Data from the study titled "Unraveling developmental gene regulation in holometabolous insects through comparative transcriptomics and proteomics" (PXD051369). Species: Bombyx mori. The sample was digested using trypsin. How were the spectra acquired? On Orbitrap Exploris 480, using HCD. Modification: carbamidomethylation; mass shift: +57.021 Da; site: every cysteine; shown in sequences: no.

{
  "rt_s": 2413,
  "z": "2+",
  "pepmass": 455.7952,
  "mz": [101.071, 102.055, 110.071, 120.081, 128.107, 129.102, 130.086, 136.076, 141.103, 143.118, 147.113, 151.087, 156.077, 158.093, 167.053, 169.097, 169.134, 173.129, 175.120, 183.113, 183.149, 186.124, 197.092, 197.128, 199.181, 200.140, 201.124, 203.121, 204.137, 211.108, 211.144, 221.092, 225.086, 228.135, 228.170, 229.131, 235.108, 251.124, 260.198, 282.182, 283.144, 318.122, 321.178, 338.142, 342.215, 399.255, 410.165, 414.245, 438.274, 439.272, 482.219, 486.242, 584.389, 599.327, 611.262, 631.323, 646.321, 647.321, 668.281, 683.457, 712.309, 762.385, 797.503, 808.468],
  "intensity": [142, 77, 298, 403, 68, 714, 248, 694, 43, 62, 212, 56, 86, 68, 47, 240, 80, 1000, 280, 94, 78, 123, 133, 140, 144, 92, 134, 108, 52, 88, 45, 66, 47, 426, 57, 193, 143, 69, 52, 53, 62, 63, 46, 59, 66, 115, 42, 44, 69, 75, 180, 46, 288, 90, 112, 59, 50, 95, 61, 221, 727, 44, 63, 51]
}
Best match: LNVKPIAR, good
Calculated mass: 909.5760 Da
Precursor mass error: -0.2 ppm
Matched intensity: 21%
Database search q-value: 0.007
Precursor neutral mass: 909.576 Da
Annotation: {"y1-NH3": 158.093, "y1": 175.120, "a2": 200.140, "b2-NH3": 211.108, "b2": 228.135, "y2-NH3": 229.131, "PIA internal": 282.182, "y3-NH3": 342.215, "y7++": 399.255, "b4-NH3": 438.274, "y4-NH3": 439.272, "y5": 584.389, "y6": 683.457, "y7": 797.503}